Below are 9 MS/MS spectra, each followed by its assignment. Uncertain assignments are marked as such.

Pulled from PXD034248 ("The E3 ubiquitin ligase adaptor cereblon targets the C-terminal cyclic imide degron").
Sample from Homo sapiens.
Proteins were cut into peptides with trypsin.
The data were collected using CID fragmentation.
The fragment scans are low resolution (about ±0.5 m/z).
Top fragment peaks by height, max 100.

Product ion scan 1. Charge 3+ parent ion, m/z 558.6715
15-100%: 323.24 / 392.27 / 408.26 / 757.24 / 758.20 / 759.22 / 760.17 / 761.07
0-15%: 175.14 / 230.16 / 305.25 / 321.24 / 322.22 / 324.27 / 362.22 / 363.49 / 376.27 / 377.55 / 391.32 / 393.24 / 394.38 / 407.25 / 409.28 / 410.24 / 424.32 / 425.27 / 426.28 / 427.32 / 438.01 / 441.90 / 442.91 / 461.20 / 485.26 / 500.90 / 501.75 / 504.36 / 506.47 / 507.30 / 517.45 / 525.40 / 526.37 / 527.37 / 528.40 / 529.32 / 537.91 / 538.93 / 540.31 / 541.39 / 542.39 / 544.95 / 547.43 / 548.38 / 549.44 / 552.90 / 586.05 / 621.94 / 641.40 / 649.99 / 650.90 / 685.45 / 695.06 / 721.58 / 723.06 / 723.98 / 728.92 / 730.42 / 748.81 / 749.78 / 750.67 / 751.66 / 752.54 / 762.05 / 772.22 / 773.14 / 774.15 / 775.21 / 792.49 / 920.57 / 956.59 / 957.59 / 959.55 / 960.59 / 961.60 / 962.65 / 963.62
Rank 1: (tmtpro)-AGAHLQGGAK(tmtpro)R, probability 0.90
Modifications: a TMTpro tag on the N-terminus and a TMTpro tag on K10 | Precursor error: -3.3 ppm | Bonds covered: 5 of 10 | Protein's organism: Homo sapiens | Measured neutral mass: 1672.993 Da
Identified fragments: y5 792.49 | y8 2+ 586.05 | y10 2+ 649.99 | b3 504.36 | b4 641.40 | b10 2+ 750.67

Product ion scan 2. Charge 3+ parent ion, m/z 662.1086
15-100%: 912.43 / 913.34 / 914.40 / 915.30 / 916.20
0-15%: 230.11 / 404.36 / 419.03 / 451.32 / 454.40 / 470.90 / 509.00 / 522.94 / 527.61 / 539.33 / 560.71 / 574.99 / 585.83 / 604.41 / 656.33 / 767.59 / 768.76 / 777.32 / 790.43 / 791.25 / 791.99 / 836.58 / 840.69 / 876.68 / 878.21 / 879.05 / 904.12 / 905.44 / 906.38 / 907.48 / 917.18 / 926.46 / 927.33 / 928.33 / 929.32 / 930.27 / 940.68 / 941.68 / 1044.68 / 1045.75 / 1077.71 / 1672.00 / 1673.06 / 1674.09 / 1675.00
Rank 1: (tmtpro)-VK(tmtpro)AHGK(tmtpro)K(tmtpro), probability 0.90
Modifications: a TMTpro tag on the N-terminus, a TMTpro tag on K2, a TMTpro tag on K6 and a TMTpro tag on K7 | Precursor error: -3.0 ppm | Bonds covered: 5 of 6 | Measured neutral mass: 1983.304 Da
Identified fragments: y1 451.32 | y3 940.68 | y3 2+ 470.90 | y4 1077.71 | y4 2+ 539.33 | y5 2+ 574.99 | y6 2+ 791.25 | b1 404.36 | b2 836.58 | b4 1044.68 | b4 2+ 522.94 | b6 2+ 767.59 | y3 isotope 941.68 | b4 isotope 1045.75

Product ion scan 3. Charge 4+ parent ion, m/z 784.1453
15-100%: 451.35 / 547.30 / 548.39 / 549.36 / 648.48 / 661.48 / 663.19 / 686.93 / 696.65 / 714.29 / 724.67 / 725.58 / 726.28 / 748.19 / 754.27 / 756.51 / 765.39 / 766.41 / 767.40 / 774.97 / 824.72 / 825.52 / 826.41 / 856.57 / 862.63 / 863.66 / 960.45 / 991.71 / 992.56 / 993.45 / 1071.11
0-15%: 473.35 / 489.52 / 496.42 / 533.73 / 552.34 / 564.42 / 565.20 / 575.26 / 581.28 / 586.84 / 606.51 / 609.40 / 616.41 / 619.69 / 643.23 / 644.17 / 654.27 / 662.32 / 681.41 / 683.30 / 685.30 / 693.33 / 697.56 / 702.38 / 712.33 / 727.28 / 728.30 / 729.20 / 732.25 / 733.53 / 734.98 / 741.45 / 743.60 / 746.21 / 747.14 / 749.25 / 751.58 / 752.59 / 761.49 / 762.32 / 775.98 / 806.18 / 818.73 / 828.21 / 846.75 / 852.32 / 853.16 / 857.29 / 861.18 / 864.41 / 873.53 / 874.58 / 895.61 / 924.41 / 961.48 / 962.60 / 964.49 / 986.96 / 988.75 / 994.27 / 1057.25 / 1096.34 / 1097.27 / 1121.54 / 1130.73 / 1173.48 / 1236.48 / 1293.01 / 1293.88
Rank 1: no peptide assigned
Measured neutral mass: 3132.552 Da

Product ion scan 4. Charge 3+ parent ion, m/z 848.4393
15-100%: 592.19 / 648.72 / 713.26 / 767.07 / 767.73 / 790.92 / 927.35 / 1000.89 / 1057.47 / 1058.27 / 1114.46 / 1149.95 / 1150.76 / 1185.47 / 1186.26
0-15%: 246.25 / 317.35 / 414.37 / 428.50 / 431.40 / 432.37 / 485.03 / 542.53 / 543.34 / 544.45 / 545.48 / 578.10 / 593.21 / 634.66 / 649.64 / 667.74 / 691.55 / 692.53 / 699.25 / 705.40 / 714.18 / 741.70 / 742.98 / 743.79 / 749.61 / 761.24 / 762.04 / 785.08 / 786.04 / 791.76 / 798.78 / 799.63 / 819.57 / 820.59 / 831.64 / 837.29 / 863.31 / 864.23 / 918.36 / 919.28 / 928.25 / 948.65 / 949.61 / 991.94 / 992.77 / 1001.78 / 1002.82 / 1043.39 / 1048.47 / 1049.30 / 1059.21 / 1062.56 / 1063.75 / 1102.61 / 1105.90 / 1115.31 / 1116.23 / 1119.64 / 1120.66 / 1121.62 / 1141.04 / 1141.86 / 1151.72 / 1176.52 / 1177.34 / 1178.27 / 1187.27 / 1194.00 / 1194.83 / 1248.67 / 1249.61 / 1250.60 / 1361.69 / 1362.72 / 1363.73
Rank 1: no reliable match
Measured neutral mass: 2542.296 Da

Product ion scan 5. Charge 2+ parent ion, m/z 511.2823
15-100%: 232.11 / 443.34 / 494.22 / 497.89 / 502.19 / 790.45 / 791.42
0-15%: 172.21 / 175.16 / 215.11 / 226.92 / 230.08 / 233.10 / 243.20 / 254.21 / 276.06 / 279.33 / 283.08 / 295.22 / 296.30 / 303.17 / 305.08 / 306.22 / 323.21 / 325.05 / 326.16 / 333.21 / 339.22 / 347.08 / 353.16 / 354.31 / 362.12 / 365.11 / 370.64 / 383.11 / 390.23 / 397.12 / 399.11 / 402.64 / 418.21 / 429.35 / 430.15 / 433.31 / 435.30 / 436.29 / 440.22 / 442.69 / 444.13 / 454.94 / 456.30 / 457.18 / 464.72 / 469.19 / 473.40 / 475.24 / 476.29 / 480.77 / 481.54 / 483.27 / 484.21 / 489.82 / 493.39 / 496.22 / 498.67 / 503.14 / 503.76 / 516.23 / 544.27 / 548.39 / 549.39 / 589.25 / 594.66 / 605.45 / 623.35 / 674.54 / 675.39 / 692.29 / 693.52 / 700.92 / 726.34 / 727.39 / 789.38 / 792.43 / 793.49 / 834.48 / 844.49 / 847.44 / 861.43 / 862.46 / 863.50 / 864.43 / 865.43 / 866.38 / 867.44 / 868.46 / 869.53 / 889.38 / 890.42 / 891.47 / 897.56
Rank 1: no reliable match
Measured neutral mass: 1020.550 Da

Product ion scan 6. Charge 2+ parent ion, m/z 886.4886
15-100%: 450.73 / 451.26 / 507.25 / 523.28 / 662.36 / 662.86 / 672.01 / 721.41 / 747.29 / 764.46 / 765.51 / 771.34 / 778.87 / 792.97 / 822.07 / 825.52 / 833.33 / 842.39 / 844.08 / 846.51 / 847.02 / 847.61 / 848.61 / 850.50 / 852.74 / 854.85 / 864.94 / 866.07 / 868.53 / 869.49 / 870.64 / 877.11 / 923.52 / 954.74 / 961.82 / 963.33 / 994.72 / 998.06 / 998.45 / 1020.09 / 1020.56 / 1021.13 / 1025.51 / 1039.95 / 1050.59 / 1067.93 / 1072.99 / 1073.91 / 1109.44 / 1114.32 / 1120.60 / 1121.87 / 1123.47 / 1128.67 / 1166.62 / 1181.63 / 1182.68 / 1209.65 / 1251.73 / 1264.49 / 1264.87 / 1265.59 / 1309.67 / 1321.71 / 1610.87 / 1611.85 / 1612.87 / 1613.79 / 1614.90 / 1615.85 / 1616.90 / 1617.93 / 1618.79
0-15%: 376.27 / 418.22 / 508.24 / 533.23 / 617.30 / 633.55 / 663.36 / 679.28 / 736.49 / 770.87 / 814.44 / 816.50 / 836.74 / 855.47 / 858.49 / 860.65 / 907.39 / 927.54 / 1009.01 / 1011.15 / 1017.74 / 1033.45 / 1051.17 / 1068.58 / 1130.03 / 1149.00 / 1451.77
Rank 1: (tmtpro)-GTQGVVTNFEIFR, probability 0.25
Measured neutral mass: 1770.963 Da
Identified fragments: y6 825.52 | y8 1025.51 | y10 1181.63 | y11 1309.67 | b5 747.29 | b6 846.51 | y3-NH3 418.22 | prec-H2O 2+ 877.11 | y10 isotope 1182.68

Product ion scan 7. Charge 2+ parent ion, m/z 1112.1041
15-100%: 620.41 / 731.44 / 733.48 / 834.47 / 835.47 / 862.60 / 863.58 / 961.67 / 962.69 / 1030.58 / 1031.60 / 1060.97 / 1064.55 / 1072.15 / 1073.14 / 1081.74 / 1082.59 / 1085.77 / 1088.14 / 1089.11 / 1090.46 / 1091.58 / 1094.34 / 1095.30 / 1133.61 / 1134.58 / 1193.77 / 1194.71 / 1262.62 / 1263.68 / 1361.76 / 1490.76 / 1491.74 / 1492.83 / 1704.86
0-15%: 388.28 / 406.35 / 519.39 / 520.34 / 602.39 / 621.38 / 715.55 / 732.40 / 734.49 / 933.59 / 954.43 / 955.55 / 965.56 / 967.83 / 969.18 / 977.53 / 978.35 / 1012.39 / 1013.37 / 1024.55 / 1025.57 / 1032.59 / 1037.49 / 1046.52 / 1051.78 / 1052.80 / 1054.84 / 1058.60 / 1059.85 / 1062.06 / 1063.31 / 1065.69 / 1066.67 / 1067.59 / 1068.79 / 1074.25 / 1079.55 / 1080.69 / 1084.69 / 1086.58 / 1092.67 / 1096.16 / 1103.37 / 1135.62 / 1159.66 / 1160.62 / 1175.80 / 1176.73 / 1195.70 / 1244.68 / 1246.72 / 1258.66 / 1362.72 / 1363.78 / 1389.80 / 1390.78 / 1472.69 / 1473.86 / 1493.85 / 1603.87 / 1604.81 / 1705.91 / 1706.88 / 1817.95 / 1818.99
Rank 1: no confident match
Measured neutral mass: 2222.194 Da

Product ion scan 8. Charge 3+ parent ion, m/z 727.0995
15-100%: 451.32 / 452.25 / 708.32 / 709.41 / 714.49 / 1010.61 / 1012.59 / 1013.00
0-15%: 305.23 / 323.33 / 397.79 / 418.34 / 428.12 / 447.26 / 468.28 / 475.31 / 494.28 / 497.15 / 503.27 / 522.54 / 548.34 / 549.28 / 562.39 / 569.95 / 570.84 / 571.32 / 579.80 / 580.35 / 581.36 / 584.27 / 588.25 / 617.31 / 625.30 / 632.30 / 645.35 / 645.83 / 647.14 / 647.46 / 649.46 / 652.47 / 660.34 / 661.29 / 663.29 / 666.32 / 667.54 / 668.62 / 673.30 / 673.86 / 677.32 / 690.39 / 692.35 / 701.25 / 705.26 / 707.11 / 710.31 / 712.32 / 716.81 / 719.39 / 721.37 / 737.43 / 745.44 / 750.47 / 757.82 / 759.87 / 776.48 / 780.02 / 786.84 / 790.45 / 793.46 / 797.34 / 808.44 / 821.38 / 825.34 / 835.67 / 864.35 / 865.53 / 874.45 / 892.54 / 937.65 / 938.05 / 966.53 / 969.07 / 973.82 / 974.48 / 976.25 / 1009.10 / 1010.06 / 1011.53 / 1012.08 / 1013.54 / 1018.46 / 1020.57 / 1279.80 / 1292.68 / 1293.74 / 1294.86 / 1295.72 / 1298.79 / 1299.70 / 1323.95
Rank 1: (tmtpro)-FIFNGEFK(tmtpro)HK(tmtpro), probability 0.95
Modifications: a TMTpro tag on the N-terminus, a TMTpro tag on K8 and a TMTpro tag on K10 | Precursor error: -0.2 ppm | Bonds covered: 5 of 9 | Protein's organism: Homo sapiens | Measured neutral mass: 2178.277 Da
Identified fragments: y1 451.32 | y3 1020.57 | y6 2+ 677.32 | b3 712.32 | b6 1012.59 | b7 2+ 580.35

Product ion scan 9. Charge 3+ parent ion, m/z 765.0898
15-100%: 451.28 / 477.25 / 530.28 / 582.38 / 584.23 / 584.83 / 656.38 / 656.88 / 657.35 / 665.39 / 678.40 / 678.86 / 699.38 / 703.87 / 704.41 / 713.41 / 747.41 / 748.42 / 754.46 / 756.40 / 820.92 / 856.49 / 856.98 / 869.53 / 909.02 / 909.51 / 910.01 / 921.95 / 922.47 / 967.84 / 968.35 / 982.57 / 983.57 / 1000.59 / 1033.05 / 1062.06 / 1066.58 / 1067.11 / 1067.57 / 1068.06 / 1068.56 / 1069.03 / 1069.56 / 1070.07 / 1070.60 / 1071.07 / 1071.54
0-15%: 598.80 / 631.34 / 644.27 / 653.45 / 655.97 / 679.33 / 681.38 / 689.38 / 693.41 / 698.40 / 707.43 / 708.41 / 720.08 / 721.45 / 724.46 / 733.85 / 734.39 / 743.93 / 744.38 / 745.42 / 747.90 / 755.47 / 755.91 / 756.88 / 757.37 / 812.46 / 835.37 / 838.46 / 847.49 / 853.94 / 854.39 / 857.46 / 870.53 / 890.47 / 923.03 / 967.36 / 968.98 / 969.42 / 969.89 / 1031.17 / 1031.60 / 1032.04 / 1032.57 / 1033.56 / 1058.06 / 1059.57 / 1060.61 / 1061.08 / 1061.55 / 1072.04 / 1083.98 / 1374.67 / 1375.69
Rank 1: (tmtpro)-GDASK(tmtpro)EDIDTAMK(tmtpro), probability 0.95
Modifications: a TMTpro tag on the N-terminus, a TMTpro tag on K5 and a TMTpro tag on K13 | Precursor error: +1.0 ppm | Bonds covered: 9 of 12 | Protein's organism: Homo sapiens | Measured neutral mass: 2292.248 Da
Identified fragments: y1 451.28 | y2 582.38 | y3 653.45 | y4 754.46 | y5 869.53 | y6 982.57 | y11 2+ 909.02 | b2 477.25 | b5 1067.57 | b6 2+ 598.80 | b7 2+ 656.38 | b11 2+ 856.49 | b12 2+ 921.95 | b3-H2O 530.28 | y4 isotope 755.47 | y5 isotope 870.53 | y6 isotope 983.57